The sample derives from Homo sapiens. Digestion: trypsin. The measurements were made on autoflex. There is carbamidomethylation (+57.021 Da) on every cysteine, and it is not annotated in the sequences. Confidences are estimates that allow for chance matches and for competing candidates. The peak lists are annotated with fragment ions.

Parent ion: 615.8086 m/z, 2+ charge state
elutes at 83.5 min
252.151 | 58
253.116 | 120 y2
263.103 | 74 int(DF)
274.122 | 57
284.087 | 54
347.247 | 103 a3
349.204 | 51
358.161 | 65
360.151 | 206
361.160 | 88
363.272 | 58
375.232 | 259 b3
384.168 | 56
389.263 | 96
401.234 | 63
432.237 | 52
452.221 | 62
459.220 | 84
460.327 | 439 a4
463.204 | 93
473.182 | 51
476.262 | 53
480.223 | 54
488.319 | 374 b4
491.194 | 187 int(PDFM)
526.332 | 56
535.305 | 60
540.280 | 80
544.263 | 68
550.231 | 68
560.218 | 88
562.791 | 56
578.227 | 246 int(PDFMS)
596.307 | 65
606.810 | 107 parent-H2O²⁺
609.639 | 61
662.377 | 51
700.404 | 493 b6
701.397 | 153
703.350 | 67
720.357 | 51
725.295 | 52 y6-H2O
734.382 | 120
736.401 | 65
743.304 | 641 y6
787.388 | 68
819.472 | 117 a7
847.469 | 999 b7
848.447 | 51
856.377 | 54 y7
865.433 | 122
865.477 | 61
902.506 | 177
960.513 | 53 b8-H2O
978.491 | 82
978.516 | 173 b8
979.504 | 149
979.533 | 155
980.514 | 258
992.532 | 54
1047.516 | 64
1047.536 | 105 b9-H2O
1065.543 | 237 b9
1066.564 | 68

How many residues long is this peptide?
It has 10 residues.

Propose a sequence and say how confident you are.
1. KFVIPDFMSF	almost certain, 99%

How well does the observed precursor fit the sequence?
By calculation the m/z is 615.8150, which means an error of -10.4 ppm.

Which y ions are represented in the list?
y2, y6 and y7.